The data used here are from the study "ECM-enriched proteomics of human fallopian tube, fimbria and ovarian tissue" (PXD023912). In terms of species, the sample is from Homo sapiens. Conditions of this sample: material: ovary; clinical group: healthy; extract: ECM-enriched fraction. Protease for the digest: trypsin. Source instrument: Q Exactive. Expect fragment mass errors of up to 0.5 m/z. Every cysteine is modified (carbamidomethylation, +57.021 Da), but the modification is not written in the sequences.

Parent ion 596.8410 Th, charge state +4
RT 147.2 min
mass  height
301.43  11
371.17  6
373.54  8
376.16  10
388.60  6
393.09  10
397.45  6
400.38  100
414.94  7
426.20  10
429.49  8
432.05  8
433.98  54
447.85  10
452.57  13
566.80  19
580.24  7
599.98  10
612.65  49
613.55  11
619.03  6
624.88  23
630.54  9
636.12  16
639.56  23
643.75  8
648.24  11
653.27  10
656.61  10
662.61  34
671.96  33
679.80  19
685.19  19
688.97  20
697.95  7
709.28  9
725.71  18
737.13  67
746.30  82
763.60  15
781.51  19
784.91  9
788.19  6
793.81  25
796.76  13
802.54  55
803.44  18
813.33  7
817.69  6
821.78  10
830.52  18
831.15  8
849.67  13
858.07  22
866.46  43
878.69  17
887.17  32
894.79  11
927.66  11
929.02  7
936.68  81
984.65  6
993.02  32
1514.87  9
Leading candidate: QLINALQINN(+0.98)TAVGHALVLPAGR, 0.75 or QLINALQIN(+0.98)NTAVGHALVLPAGR, 0.10
Taxon: Homo sapiens | Neutral mass: 2383.335 Da
Marked peaks (first sequence):
y4 400.38
y6 612.65
y7 725.71
y8 796.76
y15 2+ 746.30
y16 2+ 802.54
y17 2+ 866.46
b7 781.51
b8 894.79
b13 2+ 697.95
b16 2+ 830.52
b17 2+ 887.17
b18 2+ 936.68
b19 2+ 993.02
y15-H2O 2+ 737.13
y16-H2O 2+ 793.81
b7-H2O 763.60
b16-H2O 2+ 821.78
b18-H2O 2+ 927.66
b12-H2O 2+ or y19 3+ 639.56
y14 2+ or b13-H2O 2+ 688.97
y6 isotope 613.55